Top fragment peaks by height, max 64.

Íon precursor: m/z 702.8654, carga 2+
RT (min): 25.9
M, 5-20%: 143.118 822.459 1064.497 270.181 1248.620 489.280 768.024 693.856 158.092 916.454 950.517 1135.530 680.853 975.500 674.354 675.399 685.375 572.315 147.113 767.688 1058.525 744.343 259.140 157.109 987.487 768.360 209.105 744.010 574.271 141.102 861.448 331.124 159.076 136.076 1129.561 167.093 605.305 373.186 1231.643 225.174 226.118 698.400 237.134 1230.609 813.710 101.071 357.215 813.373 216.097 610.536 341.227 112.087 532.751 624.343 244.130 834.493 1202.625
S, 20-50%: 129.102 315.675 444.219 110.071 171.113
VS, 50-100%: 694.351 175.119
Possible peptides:
* RLAPE[Carbamidomethyl]YEAAATR (confidence 70%)
Ions assigned: 694.351: parent-NH3(2+) | 175.119: y1 | 1064.497: y9 | 1248.620: y11 | 489.280: y5 | 693.856: parent-H2O(2+) | 158.092: y1-NH3 | 916.454: b7 | 1135.530: y10 | 1058.525: b9 | 259.140: y2-NH3 | 157.109: y1-H2O | 987.487: b8 | 136.076: Imm-Y | 1129.561: b10 | 226.118: internal AAT-H2O | 1230.609: b11 | 341.227: b3 | 112.087: Imm-R-NH3 | 532.751: y9(2+) | 624.343: b5 | 244.130: internal AAT

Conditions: Source species: Equus caballus. Sample conditions: material: embryo (conceptus). The digesting enzyme was trypsin. Spectra were acquired by HCD fragmentation; the instrument was Q Exactive HF.